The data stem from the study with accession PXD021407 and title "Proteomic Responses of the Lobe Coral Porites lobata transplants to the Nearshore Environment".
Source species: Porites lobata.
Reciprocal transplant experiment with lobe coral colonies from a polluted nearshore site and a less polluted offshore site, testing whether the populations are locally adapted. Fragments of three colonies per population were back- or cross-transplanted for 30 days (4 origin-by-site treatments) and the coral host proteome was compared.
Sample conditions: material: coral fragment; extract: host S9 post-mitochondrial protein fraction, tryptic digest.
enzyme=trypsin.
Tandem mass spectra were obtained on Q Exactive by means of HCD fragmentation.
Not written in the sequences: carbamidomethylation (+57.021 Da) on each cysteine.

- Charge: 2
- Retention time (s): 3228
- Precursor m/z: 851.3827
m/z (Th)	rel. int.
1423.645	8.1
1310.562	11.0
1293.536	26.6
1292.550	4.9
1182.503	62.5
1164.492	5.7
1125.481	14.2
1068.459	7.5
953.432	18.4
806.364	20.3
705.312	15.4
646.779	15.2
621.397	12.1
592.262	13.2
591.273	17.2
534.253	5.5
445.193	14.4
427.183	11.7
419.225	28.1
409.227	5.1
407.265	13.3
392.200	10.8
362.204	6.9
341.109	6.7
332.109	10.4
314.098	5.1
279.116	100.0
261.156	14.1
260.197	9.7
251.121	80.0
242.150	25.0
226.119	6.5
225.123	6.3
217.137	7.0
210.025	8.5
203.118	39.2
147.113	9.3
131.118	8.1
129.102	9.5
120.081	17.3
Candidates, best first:
  FMIQGGDFTNGDGTGGK, probability 99%
Mods: none
Molecular formula: C72H108N20O26S
Share of listed intensity explained: 75%
Protein: peptidylprolyl isomerase (PLOB_00037166, A0ABN8S6R6)
Location: 83-99
Organism: Porites lobata
Observed mass: 1700.751 Da
What each peak is: 120.081 [imm F] | 129.102 [y1-H2O] | 147.113 [y1] | 242.150 [int(IQ)] | 251.121 [a2] | 261.156 [y3] | 279.116 [b2] | 362.204 [y4] | 392.200 [b3] | 419.225 [y5] | 534.253 [y6] | 591.273 [y7] | 646.779 [y14-H2O++] | 705.312 [y8] | 806.364 [y9] | 953.432 [y10] | 1068.459 [y11] | 1125.481 [y12] | 1164.492 [y13-H2O] | 1182.503 [y13] | 1292.550 [y14-H2O] | 1293.536 [y14-NH3] | 1310.562 [y14] | 1423.645 [y15]